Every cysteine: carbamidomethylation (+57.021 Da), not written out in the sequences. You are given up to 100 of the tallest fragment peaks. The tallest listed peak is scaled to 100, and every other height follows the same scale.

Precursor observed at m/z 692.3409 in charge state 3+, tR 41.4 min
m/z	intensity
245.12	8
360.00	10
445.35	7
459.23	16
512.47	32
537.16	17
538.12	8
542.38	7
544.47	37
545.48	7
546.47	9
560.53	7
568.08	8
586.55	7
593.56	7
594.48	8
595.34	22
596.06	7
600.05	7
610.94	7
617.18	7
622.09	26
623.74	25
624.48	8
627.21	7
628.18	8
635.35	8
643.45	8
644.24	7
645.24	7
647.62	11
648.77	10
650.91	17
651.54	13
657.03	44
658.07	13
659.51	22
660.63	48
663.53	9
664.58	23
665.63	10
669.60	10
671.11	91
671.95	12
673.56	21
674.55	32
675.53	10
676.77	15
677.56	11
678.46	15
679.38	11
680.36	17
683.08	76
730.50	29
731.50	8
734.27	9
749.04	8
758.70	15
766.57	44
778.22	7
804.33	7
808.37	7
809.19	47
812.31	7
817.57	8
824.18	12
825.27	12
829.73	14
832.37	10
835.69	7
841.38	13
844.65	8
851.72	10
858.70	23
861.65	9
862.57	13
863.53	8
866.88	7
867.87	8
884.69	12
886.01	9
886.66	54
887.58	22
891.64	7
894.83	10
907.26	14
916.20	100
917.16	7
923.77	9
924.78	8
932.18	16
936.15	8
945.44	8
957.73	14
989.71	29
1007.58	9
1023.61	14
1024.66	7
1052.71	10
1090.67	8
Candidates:
- PM[Oxidation]DVTTYVEHGVADVGIAGK (almost certain, 99%)
Calculated monoisotopic mass: 2074.0041 Da
Cleavages seen: 13 of 19
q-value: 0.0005
Source protein: ATP phosphoribosyltransferase (hisG, O34520)
Residues: 55-74
Precursor neutral mass: 2074.001 Da
Labelled peaks:
245.12  b2
445.35  y5
459.23  b4
512.47  y11(2+)
542.38  b5-18
544.47  y6
545.48  y6 iso1
560.53  b5
595.34  b10(2+)
623.74  b11(2+)
643.45  b6-18
659.51  y7
664.58  b12-18(2+)
673.56  b12(2+)
730.50  y8
731.50  y8 iso1
758.70  y15(2+)
766.57  b14(2+)
809.19  y16(2+)
829.73  y9
844.65  b16(2+)
858.70  y17(2+)
886.66  y10
887.58  y10 iso1
916.20  y18(2+)
989.71  y19(2+)
1023.61  y11
1024.66  y11 iso1
1052.71  b9

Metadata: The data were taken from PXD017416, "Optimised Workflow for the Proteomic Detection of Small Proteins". The origin of the sample is Bacillus subtilis subsp. subtilis str. 168. Sample details: strain: 168 trp+; material: cells (intracellular proteins); extract: Lys-C digest; method: LTQ Orbitrap Elite, CID. The spectra were recorded with CID fragmentation. The fragment scans are low resolution (about ±0.5 m/z).